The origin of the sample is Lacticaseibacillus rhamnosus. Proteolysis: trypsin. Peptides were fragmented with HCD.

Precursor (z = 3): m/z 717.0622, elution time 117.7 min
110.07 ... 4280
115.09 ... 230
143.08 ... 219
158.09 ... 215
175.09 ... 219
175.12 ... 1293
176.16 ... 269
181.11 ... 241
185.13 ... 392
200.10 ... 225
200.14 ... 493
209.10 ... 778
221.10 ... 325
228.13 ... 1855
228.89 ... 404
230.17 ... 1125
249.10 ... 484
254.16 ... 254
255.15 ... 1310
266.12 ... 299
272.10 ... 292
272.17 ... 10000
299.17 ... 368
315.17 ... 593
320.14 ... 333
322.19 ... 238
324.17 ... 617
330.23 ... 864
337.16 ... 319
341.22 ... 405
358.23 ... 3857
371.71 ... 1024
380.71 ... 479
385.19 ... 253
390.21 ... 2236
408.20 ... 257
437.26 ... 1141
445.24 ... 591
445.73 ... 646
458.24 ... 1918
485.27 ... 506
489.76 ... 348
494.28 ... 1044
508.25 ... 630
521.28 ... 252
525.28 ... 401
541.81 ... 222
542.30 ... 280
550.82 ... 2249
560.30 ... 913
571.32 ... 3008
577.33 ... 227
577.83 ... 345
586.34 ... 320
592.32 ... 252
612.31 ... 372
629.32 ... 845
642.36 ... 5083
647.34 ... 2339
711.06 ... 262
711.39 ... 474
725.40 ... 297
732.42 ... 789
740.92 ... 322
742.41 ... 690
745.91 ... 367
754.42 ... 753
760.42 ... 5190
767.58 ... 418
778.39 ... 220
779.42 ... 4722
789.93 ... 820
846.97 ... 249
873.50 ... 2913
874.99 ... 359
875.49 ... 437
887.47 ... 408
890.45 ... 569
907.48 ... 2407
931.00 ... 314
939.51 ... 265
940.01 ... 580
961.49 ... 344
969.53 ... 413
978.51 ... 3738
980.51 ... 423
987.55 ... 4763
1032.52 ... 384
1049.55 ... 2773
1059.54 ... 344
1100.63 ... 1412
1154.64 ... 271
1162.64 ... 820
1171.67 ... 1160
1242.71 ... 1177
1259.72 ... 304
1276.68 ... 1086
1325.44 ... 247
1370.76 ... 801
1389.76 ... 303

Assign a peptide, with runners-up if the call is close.
[+229.1629]-QW[+15.9949]SLLNLAAQHALGEPR, strong

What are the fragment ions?
- imm(H), 110.07
- int. AA-CO, 115.09
- int. AA, 143.08
- y1-NH3, 158.09
- y1, 175.12
- int. HA-CO, 181.11
- int. LA, 185.13
- int. AQ, 200.10
- int. LN-CO, 200.14
- int. HA, 209.10
- int. LN, 228.13
- intact tag, 230.17
- y2-H2O, 254.16
- y2-NH3, 255.15
- int. QH, 266.12
- y2, 272.17
- int. NLA, 299.17
- int. HAL, 322.19
- a1, 330.23
- int. AQH, 337.16
- int. LLN, 341.22
- b1, 358.23
- y7++, 390.21
- int. AAQH, 408.20
- y8-H2O++, 445.24
- y8-NH3++, 445.73
- y4, 458.24
- y9++, 489.76
- y10++, 525.28
- b2, 560.30
- y5, 571.32
- b3-H2O, 629.32
- y6, 642.36
- b3, 647.34
- p-H2O+++, 711.06
- p-NH3+++, 711.39
- a4, 732.42
- b4-H2O, 742.41
- b11-NH3++, 745.91
- b11++, 754.42
- b4, 760.42
- y7, 779.42
- b12++, 789.93
- b5, 873.50
- b14++, 874.99
- b14++ isotope, 875.49
- y16-H2O++, 887.47
- y8-NH3, 890.45
- y8, 907.48
- b15-NH3++, 931.00
- b15++, 939.51
- b15++ isotope, 940.01
- y9-NH3, 961.49
- b6-H2O, 969.53
- y9, 978.51
- b6, 987.55
- y10-NH3, 1032.52
- y10, 1049.55
- b7, 1100.63
- b8-NH3, 1154.64
- y11, 1162.64
- b8, 1171.67
- b9, 1242.71
- y12, 1276.68
- b10, 1370.76
- y13, 1389.76

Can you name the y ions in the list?
y1, y2, y4, y5, y6, y7, y8, y9, y10, y11, y12 and y13.

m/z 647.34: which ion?
Identity of m/z 647.34: b3 - the first 3 residues (QWS), charge 1+.

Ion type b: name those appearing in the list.
b1, b2, b3, b4, b5, b6, b7, b8, b9, b10, b11, b12, b14 and b15.